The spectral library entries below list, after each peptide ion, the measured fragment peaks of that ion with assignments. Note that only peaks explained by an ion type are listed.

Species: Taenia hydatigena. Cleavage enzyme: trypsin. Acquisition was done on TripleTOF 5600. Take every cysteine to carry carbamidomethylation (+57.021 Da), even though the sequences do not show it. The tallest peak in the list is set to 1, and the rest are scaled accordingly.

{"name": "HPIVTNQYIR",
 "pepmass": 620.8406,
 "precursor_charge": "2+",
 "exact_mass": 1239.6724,
 "msms": [[110.072,0.201,"H immonium"],[136.078,0.061,"Y immonium"],[175.119,0.087,"y1"],[183.147,0.141,"PI-CO internal"],[211.145,0.121,"PI internal"],[235.118,0.335,"b2"],[310.212,0.062,"PIV internal"],[330.194,0.235,"b3-H2O"],[434.238,0.061,"y3-NH3"],[447.267,0.056,"b4"],[552.310,0.188,"y9^2+"],[611.836,1.000,"precursor-H2O^2+"],[693.370,0.114,"y5"],[773.409,0.054,"b7-NH3"],[776.413,0.128,"y6-H2O"],[777.402,0.067,"y6-NH3"],[794.420,0.302,"y6"],[893.476,0.491,"y7"],[935.471,0.069,"b8-H2O"],[953.485,0.071,"b8"],[1006.568,0.461,"y8"],[1103.613,0.554,"y9"]]}
Confidence: 99%